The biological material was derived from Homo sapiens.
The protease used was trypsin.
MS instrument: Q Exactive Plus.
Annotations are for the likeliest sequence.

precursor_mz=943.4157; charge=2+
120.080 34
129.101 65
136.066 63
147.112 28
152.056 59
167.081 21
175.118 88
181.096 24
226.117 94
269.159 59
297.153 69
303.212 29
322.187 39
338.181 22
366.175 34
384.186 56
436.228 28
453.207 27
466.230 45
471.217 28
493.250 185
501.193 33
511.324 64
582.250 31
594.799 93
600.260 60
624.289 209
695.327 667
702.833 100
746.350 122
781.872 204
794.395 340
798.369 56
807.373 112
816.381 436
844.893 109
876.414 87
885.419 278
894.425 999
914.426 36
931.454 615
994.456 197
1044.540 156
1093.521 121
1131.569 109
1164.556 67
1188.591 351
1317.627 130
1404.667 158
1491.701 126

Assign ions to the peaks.
175.118 [y1 +R]; 322.187 [y2 +F]; 436.228 [y3 +N]; 493.250 [y4 +G]; 624.289 [y5 +M]; 695.327 [y6 +A]; 794.395 [y7 +V]; 931.454 [y8 +H]; 1044.540 [y9 +I]; 1131.569 [y10 +S]; 1188.591 [y11 +G]; 594.799 [y11^2]; 1317.627 [y12 +E]; 1404.667 [y13 +S]; 702.833 [y13^2]; 1491.701 [y14 +S]; 746.350 [y14^2]; 781.872 [y15^2 +A]; 914.426 [y8-17]; 816.381 [y16-98^2]; 844.893 [y17-98^2]; 226.117 [b3-98]; 297.153 [b4-98]; 384.186 [b5-98]; 471.217 [b6-98]; 600.260 [b7-98]; 994.456 [b11-98]; 1093.521 [b12-98]; 1164.556 [b13-98]; 807.373 [b17-98^2]; 129.101 [a2]; 894.425 [precursor-98^2]; 338.181 [internal-SIH]; 120.080 [immonium F]

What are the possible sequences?
#1 VGS[Phospho]ASSEGSIHVAMGNFR, probability 0.99

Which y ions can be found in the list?
y1, y2, y3, y4, y5, y6, y7, y8, y9, y10, y11, y12, y13, y14 and y15.